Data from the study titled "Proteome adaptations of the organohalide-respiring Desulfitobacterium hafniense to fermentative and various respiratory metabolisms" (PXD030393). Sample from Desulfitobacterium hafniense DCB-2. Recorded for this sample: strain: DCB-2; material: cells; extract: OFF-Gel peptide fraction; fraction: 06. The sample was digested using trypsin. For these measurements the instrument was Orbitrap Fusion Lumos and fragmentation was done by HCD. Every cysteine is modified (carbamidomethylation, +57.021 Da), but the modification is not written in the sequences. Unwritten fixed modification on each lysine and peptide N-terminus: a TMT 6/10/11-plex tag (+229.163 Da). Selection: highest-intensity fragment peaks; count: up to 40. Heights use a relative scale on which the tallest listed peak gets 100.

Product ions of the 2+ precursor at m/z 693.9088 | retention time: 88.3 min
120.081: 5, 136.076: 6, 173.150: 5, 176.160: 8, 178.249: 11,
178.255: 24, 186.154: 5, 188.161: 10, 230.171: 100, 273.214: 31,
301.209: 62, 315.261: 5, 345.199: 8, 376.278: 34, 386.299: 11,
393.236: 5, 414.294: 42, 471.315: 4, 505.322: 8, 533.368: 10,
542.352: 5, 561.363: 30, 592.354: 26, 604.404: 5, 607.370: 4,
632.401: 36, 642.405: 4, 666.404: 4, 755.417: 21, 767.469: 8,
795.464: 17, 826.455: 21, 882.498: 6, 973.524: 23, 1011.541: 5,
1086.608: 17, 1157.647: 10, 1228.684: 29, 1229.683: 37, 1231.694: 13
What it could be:
#1 ALFAYSEK - secure, 99%
Mods: only the fixed ones
Formula: C60[13C]8H105N11[15N]2O17
Error: +5.0 ppm
Matched intensity: 73%
Bonds covered: 7 of 7
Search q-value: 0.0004
Protein: Methyl-accepting chemotaxis sensory transducer with Cache sensor (Dhaf_1328, B8G266)
Protein positions: 309-316
Taxon: Desulfitobacterium hafniense
Observed mass: 1385.803 Da
Peak assignments: 376.278: y1, 505.322: y2, 592.354: y3, 755.417: y4, 826.455: y5, 973.524: y6, 1086.608: y7, 301.209: b1, 414.294: b2, 561.363: b3, 632.401: b4, 795.464: b5, 882.498: b6, 1011.541: b7, 273.214: a1, 386.299: a2, 533.368: a3, 604.404: a4, 767.469: a5, 120.081: imm F, 136.076: imm Y, 230.171: tag ion